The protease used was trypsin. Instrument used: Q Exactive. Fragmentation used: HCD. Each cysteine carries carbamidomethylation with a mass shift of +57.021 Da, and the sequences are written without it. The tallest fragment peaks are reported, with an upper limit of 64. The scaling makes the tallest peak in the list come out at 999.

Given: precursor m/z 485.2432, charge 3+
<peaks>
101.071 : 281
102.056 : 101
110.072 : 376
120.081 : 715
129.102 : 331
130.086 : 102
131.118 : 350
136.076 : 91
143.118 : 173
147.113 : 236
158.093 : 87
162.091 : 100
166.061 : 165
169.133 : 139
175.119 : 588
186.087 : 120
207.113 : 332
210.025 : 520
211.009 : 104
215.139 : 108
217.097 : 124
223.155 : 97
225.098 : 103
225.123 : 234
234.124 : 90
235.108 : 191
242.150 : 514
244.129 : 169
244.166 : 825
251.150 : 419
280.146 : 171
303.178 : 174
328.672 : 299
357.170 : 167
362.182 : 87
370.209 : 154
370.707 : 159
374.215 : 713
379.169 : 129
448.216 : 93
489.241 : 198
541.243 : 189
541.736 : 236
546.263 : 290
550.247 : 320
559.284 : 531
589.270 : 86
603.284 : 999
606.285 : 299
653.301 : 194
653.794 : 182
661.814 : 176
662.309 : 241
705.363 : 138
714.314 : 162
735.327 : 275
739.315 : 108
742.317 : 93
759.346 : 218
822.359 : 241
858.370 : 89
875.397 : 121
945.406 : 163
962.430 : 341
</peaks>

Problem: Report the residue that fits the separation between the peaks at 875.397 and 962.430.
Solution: Difference 87.033, in line with serine (S) (residue mass 87.032).

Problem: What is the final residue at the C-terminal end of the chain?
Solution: That is arginine (R).

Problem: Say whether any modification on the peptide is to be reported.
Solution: No, none.

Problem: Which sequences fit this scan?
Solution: IQIHSGSQGGDAQR, 99%

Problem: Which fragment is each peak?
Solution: 101.071: Q immonium | 110.072: H immonium | 158.093: y1-NH3 | 175.119: y1 | 186.087: int(QG) | 223.155: int(IH-CO) | 225.098: int(HS) | 225.123: b2-NH3 | 242.150: b2 | 251.150: int(IH) | 303.178: y2 | 357.170: y7-H2O++ | 374.215: y3 | 489.241: y4 | 541.243: y11-H2O++ | 541.736: y11-NH3++ | 546.263: y5 | 550.247: y11++ | 603.284: y6 | 661.814: y13-H2O++ | 662.309: y13-NH3++ | 705.363: b7-H2O | 714.314: y7-NH3 | 858.370: y9-NH3 | 875.397: y9 | 945.406: y10-NH3 | 962.430: y10

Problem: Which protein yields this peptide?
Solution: GB1/RHD3-type G domain-containing protein (PLOB_00006634, A0ABN8NDN4), residues 169 to 182.

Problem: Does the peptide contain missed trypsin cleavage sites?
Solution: It has none.